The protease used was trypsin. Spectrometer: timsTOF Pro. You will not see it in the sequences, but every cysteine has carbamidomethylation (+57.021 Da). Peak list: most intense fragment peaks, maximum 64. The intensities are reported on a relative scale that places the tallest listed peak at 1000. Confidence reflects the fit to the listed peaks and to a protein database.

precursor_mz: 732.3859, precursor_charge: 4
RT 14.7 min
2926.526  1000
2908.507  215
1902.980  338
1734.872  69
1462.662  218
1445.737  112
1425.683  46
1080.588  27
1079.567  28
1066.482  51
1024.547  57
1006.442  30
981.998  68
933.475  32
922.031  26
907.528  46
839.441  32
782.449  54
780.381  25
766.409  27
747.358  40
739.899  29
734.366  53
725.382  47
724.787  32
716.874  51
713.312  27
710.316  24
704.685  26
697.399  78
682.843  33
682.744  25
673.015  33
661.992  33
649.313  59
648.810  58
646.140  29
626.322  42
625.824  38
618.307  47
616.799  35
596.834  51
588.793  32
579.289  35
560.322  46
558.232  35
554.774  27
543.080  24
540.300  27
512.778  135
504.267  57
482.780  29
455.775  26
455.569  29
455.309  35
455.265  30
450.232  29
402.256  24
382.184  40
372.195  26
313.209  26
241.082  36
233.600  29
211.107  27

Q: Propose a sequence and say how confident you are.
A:
- KAVRPTEQNPEGGIQEIN[+0.9840]GPIHISNVK: 99%

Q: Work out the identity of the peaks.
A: y6 = 697.399, y8 = 907.528, y9(2+) = 482.780, y10 = 1079.567, y10(2+) = 540.300, y11(2+) = 596.834, y13(2+) = 725.382, y18 = 1902.980, y19(3+) = 673.015, y26(3+) = 933.475, b4 = 455.309, b7 = 782.449, b9 = 1024.547, b9(2+) = 512.778, b11(2+) = 625.824, b13(2+) = 682.843, b13(3+) = 455.569, b16 = 1734.872, b18(2+) = 981.998, y13-NH3(2+) = 716.874, b9-NH3(2+) = 504.267, parent = 2926.526, b11(2+)+i = 626.322

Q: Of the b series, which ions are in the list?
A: b4, b7, b9, b11, b13, b16 and b18.

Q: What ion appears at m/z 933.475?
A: For m/z 933.475, the assignment is y26(3+): the last 26 residues (AVRPTEQNPEGGIQEINGPIHISNVK), charge 3+.

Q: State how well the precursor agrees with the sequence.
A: The calculated value is m/z 732.3900, and the resulting error is -5.6 ppm.